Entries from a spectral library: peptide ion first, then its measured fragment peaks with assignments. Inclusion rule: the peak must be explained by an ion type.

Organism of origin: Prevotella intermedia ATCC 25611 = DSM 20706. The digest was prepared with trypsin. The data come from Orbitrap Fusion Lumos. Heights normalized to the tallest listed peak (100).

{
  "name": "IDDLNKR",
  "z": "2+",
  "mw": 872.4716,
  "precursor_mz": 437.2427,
  "masses": [84.080, 86.096, 112.086, 175.118, 201.123, 229.118, 243.145, 265.674, 303.214, 314.674, 323.187, 371.695, 372.188, 380.701, 400.230, 417.256, 428.238, 513.312, 530.340, 628.342, 645.367, 742.383, 743.372, 760.393],
  "heights": [16, 100, 2, 19, 25, 14, 2, 8, 3, 3, 27, 4, 3, 22, 4, 17, 2, 2, 34, 7, 69, 5, 5, 68],
  "label": ["immonium K-NH3", "immonium L/I", "immonium R-NH3", "y1", "a2", "b2", "int(NK)", "y4++", "y2", "y5-NH3++", "y5++", "y6-H2O++", "y6-NH3++", "y6++", "y3-NH3", "y3", "precursor-H2O++", "y4-NH3", "y4", "y5-NH3", "y5", "y6-H2O", "y6-NH3", "y6"]
}
Conf.: 99%

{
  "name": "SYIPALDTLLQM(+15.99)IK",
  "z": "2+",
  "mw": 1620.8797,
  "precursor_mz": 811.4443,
  "masses": [141.102, 147.112, 169.097, 223.108, 251.102, 261.126, 397.208, 407.233, 498.253, 535.289, 620.854, 629.860, 648.374, 862.504, 977.533, 1026.623, 1090.614, 1097.656, 1161.657, 1194.710, 1258.703],
  "heights": [20, 13, 43, 100, 85, 12, 34, 17, 16, 19, 16, 28, 19, 17, 32, 17, 28, 27, 20, 49, 56],
  "label": ["int(PA-CO)", "y1", "int(PA)", "a2", "b2", "int(M(+15.99)I)", "int(PALD)", "y3", "int(PALDT)", "y4", "y11-H2O++", "y11++", "y5", "y7", "y8", "y9-CH4SO", "y9", "y10-CH4SO", "y10", "y11-CH4SO", "y11"]
}
Conf.: 99%

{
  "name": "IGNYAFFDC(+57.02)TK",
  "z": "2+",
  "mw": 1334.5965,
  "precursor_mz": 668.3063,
  "masses": [120.080, 136.075, 143.117, 147.113, 171.113, 172.071, 235.107, 248.160, 250.118, 278.113, 285.155, 335.135, 349.151, 406.172, 408.191, 410.171, 420.224, 423.133, 448.219, 523.218, 670.286, 817.354, 888.391, 1051.454, 1165.495, 1166.499, 1205.492, 1222.518],
  "heights": [9, 20, 6, 9, 27, 10, 6, 15, 33, 13, 60, 21, 9, 16, 45, 8, 21, 6, 8, 45, 64, 100, 94, 28, 9, 9, 10, 36],
  "label": ["immonium F", "immonium Y", "a2", "y1", "b2", "int(GN)", "int(YA)", "y2", "int(NY-CO)", "int(NY)", "b3", "int(GNY)", "int(NYA)", "int(GNYA)", "y3", "int(FFD)", "a4", "int(FDC(+57.02))", "b4", "y4", "y5", "y6", "y7", "y8", "y9", "y9 13C", "y10-NH3", "y10"]
}
Conf.: 99%

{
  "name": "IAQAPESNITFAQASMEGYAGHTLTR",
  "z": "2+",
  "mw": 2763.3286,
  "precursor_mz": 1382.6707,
  "masses": [175.118, 185.128, 200.102, 227.102, 271.139, 276.166, 313.186, 314.134, 384.224, 389.250, 428.177, 490.298, 541.261, 627.356, 642.309, 684.378, 755.415, 811.393, 918.478, 924.477, 975.499, 1104.542, 1182.555, 1191.062, 1226.584, 1235.582, 1322.614, 1393.651, 1504.690, 1521.709, 1592.746, 1739.813, 1840.861, 1953.947, 1954.947],
  "heights": [20, 18, 24, 21, 19, 16, 83, 17, 32, 16, 46, 39, 62, 22, 18, 54, 51, 21, 16, 22, 85, 44, 20, 50, 20, 39, 90, 100, 19, 81, 98, 65, 100, 16, 22],
  "label": ["y1", "b2", "int(AQ)", "int(PE)", "int(AQA)", "y2", "b3", "int(PES)", "b4", "y3", "int(PESN)", "y4", "int(PESNI)", "y5", "int(PESNIT)", "y6", "y7", "b8", "y8", "b9", "y9", "y10", "y22-NH3++", "y22++", "y23++", "y11", "y12", "y13", "y14-NH3", "y14", "y15", "y16", "y17", "y18", "y18 13C"]
}
Conf.: 99%

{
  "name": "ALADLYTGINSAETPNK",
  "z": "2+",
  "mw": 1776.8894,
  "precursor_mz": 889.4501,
  "masses": [129.102, 136.075, 147.112, 157.133, 171.113, 181.097, 185.128, 199.107, 256.165, 300.155, 358.208, 371.192, 456.281, 459.256, 484.277, 588.298, 746.369, 860.410, 973.492, 1030.513, 1131.562, 1276.610, 1294.625, 1407.709, 1522.739, 1593.774],
  "heights": [11, 24, 13, 27, 21, 21, 51, 17, 12, 60, 73, 76, 19, 41, 12, 17, 16, 30, 17, 66, 100, 18, 64, 15, 16, 13],
  "label": ["y1-H2O", "immonium Y", "y1", "a2", "int(GI)", "int(TP-H2O)", "b2", "int(TP)", "b3", "int(LAD)", "y3", "b4", "a5", "y4", "b5", "y5", "y7", "y8", "y9", "y10", "y11", "y12-H2O", "y12", "y13", "y14", "y15"]
}
Conf.: 99%